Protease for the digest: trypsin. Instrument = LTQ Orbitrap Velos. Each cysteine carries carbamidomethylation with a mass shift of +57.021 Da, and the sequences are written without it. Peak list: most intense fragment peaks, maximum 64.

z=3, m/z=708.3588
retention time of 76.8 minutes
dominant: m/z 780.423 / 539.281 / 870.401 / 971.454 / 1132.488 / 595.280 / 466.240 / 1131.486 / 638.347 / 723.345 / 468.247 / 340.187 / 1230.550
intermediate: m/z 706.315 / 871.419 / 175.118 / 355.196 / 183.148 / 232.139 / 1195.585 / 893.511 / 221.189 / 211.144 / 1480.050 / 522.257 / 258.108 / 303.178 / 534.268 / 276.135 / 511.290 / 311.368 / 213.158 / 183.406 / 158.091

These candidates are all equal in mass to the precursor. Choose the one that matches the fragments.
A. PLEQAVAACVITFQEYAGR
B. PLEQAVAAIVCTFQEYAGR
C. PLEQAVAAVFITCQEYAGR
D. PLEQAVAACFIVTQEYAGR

Option B: PLEQAVAAIVCTFQEYAGR.

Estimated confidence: 99%
Annotated peaks: y1-NH3 at 158.091, y1 at 175.118, a2 at 183.148, b2 at 211.144, internal IV at 213.158, y2 at 232.139, internal EQ at 258.108, internal FQ at 276.135, y3 at 303.178, b3 at 340.187, y4 at 466.240, b4 at 468.247, a5 at 511.290, b5-NH3 at 522.257, b5 at 539.281, y5 at 595.280, b6 at 638.347, y6-NH3 at 706.315, y6 at 723.345, b8 at 780.423, y7 at 870.401, b9 at 893.511, y8 at 971.454, y9 at 1131.486, y9 isotope at 1132.488, y10 at 1230.550